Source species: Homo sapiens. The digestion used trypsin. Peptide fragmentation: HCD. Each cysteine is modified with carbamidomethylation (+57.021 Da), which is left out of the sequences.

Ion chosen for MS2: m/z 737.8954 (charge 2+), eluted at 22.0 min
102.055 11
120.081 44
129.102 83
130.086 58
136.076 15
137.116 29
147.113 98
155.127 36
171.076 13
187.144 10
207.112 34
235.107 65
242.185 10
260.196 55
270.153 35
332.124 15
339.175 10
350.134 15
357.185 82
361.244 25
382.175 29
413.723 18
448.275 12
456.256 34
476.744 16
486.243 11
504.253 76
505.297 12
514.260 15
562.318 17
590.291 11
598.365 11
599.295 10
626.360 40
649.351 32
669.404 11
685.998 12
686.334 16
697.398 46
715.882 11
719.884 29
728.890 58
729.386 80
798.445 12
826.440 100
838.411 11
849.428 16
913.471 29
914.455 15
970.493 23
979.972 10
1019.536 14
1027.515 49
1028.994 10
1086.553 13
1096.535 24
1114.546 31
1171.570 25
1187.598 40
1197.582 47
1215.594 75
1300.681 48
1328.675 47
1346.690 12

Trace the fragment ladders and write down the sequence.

With a charge of 2+, the precursor at m/z 737.8954 amounts to 1473.776 Da as a neutral molecule.

y ladder, read from the C-terminal end, beginning with water plus a proton (19.018):
y1 147.113: +128.095 = K
y2 260.196: +113.083 = L/I
y3 361.244: +101.048 = T
y4 448.275: +87.031 = S
y5 505.297: +57.022 = G
y6 562.318: +57.021 = G
y7 649.351: +87.033 = S
y9 849.428: +200.077 = maybe A + E; order not shown
y11 1019.536: +170.108 = maybe A + V, or G + L/I; order not shown
Final y -> MH+: 455.25 = an unresolved gap

b ladder as read from the N-terminus, with a proton (1.007) as the base:
b? 456.256: +455.249 = an unresolved gap
b? 626.360: +170.104 = maybe A + V, or G + L/I; order not shown
b? 697.398: +71.038 = A
b? 826.440: +129.042 = E
b? 913.471: +87.031 = S
b? 970.493: +57.022 = G
b? 1027.515: +57.022 = G
b? 1114.546: +87.031 = S
b? 1215.594: +101.048 = T
b? 1328.675: +113.081 = L/I
Whole peptide (MH+, less water) minus the last b ion: 128.10 = K

Reading, N- to C-terminus: <455.249><170.104>AESGGSTLK (unresolved stretches are given as masses). L stands for leucine or isoleucine, which have the same mass.

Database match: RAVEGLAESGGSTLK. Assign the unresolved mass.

Gap 455.249 -> RAVE (455.249)
Gap 170.104 -> GL (170.106)
Peptide mass: 1473.779 Da (calculated).

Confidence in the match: 0.95
Ions assigned: Imm-E (102.055); y1-H2O (129.102); y1-NH3 (130.086); y1 (147.113); y2-H2O (242.185); y2 (260.196); y3 (361.244); b8(2+) (413.723); y4 (448.275); b4 (456.256); b10-H2O(2+) (476.744); y5 (505.297); b11(2+) (514.260); y6 (562.318); a6 (598.365); b13-H2O(2+) (599.295); b6 (626.360); y7 (649.351); a7 (669.404); b7 (697.398); precursor-H2O(2+) (728.890); precursor-NH3(2+) (729.386); a8 (798.445); b8 (826.440); y9 (849.428); b9 (913.471); b10 (970.493); y11 (1019.536); b11 (1027.515); a12 (1086.553); b12-H2O (1096.535); b12 (1114.546); a13 (1187.598); b13-H2O (1197.582); b13 (1215.594); y14-H2O (1300.681); b14 (1328.675)